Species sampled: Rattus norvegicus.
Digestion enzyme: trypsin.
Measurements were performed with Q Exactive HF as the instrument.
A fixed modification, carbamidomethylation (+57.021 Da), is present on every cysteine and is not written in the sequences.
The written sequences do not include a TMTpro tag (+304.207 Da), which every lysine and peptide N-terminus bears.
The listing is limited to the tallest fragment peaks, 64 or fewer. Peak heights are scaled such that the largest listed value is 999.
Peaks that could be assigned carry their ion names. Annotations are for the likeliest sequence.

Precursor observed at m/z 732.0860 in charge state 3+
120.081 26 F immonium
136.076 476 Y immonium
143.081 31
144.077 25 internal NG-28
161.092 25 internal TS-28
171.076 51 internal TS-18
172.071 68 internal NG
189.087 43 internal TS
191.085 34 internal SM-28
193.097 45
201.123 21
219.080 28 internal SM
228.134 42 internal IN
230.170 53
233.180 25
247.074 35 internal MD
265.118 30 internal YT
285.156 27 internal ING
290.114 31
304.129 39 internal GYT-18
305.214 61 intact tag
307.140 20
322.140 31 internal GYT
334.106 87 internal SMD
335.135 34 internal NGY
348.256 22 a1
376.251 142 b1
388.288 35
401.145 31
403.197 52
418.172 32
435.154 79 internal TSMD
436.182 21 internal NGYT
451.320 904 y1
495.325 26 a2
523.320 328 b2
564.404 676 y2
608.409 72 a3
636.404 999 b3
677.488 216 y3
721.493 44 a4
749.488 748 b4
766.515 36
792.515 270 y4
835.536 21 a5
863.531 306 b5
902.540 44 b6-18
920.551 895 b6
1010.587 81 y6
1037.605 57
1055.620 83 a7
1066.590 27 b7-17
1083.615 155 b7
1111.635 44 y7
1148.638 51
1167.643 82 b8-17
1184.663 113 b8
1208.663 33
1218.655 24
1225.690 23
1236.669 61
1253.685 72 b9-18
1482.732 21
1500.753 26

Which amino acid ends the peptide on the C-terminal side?
Residue: lysine (K).

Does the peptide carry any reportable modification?
No reportable modification.

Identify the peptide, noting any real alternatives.
* AFLINGYTSMDLLK	firm, 99%

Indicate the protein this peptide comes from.
Ankyrin repeat and sterile alpha motif domain-containing protein 1B (Anks1b, P0C6S7), residues 904 to 917; the same sequence is also encoded elsewhere (other genes: 1).

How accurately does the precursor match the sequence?
Calculated m/z 732.0861 implies an error of -0.1 ppm.

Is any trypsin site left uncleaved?
None were missed.

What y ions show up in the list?
y1, y2, y3, y4, y6 and y7.